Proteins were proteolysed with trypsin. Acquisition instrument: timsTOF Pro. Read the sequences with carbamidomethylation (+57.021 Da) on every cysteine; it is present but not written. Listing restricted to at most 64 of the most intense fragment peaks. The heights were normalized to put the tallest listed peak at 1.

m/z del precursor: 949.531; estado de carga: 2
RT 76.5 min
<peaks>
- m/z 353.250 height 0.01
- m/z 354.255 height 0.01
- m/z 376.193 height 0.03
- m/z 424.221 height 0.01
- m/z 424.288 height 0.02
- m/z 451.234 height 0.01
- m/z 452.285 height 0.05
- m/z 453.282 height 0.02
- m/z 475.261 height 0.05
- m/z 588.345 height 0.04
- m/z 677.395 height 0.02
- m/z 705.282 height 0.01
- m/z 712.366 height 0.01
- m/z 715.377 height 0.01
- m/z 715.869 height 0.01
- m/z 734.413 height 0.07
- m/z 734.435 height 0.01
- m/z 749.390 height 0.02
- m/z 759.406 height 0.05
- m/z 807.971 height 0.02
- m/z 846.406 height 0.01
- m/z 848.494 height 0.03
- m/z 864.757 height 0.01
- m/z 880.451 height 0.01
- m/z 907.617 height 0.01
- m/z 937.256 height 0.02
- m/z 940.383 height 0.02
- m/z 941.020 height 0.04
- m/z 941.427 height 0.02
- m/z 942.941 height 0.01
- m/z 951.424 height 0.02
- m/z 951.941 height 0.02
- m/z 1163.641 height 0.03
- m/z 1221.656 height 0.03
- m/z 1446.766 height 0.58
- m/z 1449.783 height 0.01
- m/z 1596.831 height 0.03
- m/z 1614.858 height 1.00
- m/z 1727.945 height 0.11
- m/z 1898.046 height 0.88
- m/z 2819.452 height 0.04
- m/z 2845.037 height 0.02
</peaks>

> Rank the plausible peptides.
1. LGIPAPQGSTQLFIVSNR (99%)

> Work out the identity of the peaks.
y3 at 376.193, a5 at 424.288, b5 at 452.285, y4 at 475.261, y5 at 588.345, b7 at 677.395, y13-NH3²⁺ at 715.377, b8 at 734.413, y14²⁺ at 759.406, y7 at 848.494, precursor-NH3²⁺ at 941.020, b12 at 1163.641, y11 at 1221.656, y13 at 1446.766, y15 at 1614.858, y16 at 1727.945, precursor at 1898.046